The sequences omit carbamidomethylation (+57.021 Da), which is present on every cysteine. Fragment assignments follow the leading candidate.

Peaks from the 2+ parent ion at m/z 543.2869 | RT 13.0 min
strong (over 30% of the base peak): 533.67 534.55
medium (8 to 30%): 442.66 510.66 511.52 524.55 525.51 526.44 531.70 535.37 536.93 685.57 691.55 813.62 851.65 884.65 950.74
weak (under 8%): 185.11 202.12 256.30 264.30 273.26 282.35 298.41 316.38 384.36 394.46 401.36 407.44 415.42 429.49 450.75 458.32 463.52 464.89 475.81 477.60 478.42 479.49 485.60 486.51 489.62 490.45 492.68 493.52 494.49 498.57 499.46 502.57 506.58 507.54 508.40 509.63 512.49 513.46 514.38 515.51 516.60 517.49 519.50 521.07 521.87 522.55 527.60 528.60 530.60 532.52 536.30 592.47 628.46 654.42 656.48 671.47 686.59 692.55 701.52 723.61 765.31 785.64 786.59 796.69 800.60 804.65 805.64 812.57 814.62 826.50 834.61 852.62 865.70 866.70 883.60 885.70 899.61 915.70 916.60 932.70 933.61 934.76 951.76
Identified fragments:
534.55,precursor-18^2
685.57,y6
813.62,y7
884.65,y8
202.12,b2
415.42,y3
273.26,b3
834.61,b8
401.36,b4
686.59,y6 M+1
814.62,y7 M+1
671.47,b7
185.11,b2-17
514.38,y4
885.70,y8 M+1
654.42,b7-17
256.30,b3-17
628.46,y5
384.36,b4-17
458.32,b5
Hits:
1. NSAQGNVYVK[+6.0201] [99%]
Elemental formula: C40[13C]6H74N14O16; Error: -1.5 ppm; Backbone bonds with an ion: 7 of 9; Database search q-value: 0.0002; Neutral mass: 1084.559 Da; Residues whose order the peaks leave open: N1-S2, V9-K10

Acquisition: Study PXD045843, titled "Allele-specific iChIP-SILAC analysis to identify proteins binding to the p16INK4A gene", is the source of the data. Species of origin: Homo sapiens. SILAC heavy/light cells mixed, anti-FLAG iChIP, short SDS-PAGE cut into 6 gel pieces, in-gel trypsin digestion; nano-LC C18 reversed phase on LTQ Orbitrap Velos. Sample details: strain: HCT116; material: cells; treatment: anti-FLAG immunoprecipitation (iChIP of p16INK4A locus). Digestion enzyme: trypsin. How were the spectra acquired? On LTQ Orbitrap Velos, using CID. MS2 resolution: low (0.5 m/z tolerance).